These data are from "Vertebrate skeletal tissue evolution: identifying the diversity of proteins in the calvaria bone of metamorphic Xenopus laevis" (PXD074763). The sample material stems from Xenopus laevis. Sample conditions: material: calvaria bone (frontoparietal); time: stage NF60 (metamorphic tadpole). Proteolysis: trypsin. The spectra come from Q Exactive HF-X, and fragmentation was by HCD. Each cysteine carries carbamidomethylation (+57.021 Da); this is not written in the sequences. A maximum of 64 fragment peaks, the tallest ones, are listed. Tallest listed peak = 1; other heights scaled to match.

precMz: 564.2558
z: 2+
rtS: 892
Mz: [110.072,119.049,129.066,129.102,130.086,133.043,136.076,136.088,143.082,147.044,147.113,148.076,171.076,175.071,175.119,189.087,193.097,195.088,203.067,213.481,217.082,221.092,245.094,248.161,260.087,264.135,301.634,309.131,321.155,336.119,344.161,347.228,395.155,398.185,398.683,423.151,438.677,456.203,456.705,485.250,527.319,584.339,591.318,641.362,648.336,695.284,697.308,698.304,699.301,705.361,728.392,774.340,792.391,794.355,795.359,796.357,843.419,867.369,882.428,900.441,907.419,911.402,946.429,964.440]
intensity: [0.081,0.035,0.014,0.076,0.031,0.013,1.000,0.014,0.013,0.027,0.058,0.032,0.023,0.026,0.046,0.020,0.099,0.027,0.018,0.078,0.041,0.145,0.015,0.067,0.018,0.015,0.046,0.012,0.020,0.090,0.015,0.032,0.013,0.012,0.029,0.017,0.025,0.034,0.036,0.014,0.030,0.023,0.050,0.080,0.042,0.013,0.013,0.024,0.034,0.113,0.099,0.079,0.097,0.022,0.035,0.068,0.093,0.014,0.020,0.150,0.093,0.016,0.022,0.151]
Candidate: YGDSGGPM[Oxidation]VTK
ID confidence: likely
Close rivals: YGDSGGP[Oxidation]MVTK [unlikely]
Positional isomers that this scan does not fully resolve.
Measured neutral mass: 1126.497 Da
Identified fragments (top candidate): Y immonium (136.08) | y10 (964.44) | y10-CH4SO (900.44) | b2 (221.09) | y7 (705.36) | y8-CH4SO (728.39) | a2 (193.10) | y8 (792.39) | y9 (907.42) | y9-CH4SO (843.42) | b3 (336.12) | y7-CH4SO (641.36) | y1-H2O (129.10) | y2 (248.16) | y1 (147.11) | y5 (591.32) | y6 (648.34) | y3 (347.23) | y1-NH3 (130.09) | y5-CH4SO (527.32) | internal-DS-CO (175.07) | y6-CH4SO (584.34) | y10-H2O (946.43) | internal-GDS (260.09) | internal-DS (203.07) | b4 (423.15) | internal-PM[Oxidation] (245.09) | internal-PM[Oxidation]V (344.16) | a4 (395.16)